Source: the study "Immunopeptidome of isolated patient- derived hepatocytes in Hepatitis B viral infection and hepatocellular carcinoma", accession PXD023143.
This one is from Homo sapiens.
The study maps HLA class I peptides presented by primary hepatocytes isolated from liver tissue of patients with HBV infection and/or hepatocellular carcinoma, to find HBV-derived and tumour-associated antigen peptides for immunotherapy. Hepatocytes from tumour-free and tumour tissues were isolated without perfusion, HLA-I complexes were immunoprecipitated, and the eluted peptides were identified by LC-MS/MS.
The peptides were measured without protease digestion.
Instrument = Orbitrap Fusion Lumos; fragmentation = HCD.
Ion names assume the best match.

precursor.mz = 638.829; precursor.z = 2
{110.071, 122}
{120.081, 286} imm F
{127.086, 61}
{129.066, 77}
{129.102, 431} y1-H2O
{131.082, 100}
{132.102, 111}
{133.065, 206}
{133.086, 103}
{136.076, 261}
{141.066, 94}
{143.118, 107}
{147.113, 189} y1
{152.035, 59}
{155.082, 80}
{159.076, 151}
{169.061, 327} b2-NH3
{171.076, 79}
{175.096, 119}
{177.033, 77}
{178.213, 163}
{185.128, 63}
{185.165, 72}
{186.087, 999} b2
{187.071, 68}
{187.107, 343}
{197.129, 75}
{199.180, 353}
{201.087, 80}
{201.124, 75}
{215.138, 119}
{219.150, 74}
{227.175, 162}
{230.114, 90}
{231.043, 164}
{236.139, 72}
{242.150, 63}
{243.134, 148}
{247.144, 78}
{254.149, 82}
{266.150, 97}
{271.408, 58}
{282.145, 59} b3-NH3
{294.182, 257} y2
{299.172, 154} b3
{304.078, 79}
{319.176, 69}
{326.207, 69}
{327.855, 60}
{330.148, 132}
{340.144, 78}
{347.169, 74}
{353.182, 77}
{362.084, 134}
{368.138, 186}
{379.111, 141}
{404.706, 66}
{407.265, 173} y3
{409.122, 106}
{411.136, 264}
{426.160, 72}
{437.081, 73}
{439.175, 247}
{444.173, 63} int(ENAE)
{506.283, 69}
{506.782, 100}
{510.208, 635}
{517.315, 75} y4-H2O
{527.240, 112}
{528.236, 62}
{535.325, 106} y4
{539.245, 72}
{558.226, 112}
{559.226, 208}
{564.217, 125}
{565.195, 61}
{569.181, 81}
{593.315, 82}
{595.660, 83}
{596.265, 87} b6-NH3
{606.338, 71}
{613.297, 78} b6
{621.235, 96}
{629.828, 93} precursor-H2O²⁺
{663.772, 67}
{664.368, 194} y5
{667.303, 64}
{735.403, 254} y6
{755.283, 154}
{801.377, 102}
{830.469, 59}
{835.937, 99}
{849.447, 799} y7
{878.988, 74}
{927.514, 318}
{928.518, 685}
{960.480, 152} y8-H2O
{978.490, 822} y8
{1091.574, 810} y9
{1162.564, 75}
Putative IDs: {"GQLENAEQLFK": "99%"}
Chemical formula: C56H89N15O19
Theoretical neutral mass: 1275.6459 Da
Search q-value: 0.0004
Protein: Tetratricopeptide repeat protein 19, mitochondrial (TTC19, Q6DKK2)
Residues: 150-160
Protein's organism: Homo sapiens
Neutral mass: 1275.643 Da